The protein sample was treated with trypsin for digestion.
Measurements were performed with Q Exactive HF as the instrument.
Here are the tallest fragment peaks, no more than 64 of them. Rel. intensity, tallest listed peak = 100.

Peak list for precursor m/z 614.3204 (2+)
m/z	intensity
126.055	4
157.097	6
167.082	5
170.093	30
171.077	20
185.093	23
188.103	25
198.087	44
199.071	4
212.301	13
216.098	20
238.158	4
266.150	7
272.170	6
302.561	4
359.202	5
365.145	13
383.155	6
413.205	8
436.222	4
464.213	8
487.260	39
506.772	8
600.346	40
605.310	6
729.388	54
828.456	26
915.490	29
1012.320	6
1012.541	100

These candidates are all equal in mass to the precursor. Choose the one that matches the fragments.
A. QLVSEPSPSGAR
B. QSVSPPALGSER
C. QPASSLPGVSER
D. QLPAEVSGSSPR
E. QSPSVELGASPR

E
A count of matched b and y ions gives 1 for A, 4 for B, 0 for C, 2 for D and 10 for E.

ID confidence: almost certain, 99%
Ion assignments:
y2 +PR: 272.170
y3 +S: 359.202
y5 +GA: 487.260
y6 +L: 600.346
y7 +E: 729.388
y8 +V: 828.456
y9 +S: 915.490
y10 +P: 1012.541
y10++: 506.772
b2 +QS: 216.098
b2-H2O: 198.087
b2-NH3: 199.071
b4-NH3: 383.155
a2: 188.103
parent-H2O++: 605.310
internal SP-CO: 157.097
internal SP-H2O: 167.082
internal SP: 185.093
internal PSVE: 413.205